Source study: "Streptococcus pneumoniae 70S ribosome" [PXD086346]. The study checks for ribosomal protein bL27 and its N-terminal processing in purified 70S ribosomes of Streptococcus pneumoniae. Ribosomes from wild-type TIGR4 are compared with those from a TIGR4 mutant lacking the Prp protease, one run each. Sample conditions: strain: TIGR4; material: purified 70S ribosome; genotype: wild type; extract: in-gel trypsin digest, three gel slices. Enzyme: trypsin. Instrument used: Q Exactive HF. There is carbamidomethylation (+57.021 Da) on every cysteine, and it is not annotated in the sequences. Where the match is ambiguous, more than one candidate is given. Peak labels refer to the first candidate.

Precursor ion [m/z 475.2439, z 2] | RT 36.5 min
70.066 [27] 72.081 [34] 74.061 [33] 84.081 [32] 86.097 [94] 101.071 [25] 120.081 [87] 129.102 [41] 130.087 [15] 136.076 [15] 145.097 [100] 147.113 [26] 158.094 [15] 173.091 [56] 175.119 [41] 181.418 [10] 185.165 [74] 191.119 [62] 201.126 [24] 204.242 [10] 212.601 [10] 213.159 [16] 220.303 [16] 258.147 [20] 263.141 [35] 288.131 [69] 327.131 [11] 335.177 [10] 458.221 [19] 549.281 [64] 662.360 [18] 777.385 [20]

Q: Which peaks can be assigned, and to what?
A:
72.081	imm V
74.061	a1
86.097	imm L/I
145.097	a2
158.094	y1-NH3
173.091	b2
175.119	y1
458.221	b5
549.281	y5
662.360	y6
777.385	y7

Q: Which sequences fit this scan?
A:
- TADIGMVSR	99%

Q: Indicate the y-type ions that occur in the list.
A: y1, y5, y6 and y7.

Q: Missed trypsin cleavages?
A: No, none.